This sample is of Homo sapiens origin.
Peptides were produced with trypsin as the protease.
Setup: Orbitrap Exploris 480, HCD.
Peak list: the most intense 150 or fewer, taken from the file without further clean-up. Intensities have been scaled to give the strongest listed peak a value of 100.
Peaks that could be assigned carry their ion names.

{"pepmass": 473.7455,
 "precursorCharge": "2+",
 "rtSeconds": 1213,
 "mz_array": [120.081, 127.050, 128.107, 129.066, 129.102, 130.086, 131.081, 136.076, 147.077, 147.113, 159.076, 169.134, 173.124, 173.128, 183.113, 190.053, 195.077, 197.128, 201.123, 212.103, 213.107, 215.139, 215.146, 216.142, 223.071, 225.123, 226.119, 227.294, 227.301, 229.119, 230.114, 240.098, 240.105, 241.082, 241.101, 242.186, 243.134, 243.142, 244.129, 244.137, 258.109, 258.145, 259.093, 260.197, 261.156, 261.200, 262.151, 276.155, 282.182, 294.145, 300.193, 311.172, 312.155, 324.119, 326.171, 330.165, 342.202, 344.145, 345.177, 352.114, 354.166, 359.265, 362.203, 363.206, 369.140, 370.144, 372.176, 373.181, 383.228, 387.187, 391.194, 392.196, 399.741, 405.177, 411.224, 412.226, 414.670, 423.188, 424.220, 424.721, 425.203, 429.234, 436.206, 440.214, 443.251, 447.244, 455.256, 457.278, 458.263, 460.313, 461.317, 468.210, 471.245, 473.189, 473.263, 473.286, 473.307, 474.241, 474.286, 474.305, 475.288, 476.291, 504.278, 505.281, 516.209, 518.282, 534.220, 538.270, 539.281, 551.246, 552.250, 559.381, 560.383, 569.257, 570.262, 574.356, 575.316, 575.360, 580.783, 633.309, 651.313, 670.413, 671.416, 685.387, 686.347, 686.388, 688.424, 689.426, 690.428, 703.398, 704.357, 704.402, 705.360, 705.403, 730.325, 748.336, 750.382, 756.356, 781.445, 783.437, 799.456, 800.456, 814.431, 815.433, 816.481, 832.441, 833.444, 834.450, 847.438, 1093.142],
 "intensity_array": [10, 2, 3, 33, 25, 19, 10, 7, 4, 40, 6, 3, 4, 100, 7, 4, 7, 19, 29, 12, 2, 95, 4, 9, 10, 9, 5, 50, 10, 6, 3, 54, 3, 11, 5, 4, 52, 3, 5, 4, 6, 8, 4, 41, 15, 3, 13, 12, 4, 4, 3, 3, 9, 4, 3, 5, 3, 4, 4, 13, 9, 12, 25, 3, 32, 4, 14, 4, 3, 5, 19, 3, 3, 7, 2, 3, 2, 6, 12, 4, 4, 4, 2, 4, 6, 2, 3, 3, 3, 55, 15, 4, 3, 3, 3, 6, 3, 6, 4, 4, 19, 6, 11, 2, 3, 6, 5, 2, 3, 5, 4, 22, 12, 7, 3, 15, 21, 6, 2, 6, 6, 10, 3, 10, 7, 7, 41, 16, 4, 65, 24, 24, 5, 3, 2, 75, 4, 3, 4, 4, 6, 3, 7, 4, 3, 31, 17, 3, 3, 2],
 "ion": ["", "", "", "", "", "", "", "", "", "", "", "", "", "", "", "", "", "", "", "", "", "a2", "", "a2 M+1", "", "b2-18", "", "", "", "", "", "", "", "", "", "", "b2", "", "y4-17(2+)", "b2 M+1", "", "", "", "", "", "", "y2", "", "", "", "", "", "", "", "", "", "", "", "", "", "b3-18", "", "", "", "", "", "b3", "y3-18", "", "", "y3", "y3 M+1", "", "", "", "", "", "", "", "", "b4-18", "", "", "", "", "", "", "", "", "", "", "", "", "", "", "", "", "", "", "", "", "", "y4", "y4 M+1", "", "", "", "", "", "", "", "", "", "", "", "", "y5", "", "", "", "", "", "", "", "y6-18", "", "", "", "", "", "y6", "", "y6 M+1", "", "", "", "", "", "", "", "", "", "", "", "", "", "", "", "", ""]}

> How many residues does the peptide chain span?
The peptide has 8 residues.

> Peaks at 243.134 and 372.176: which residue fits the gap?
Here the gap is 129.042, a match for glutamate (E) with its residue mass of 129.043.

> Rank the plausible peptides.
ELEAIESR
Conf.: confident
Likely also present: LEEVLTNK (2+, m/z 473.27): y1 147.113, y2 261.156, y3 362.203, b4 471.245, y4 475.288, y5 574.356, y6 703.398, y7 832.441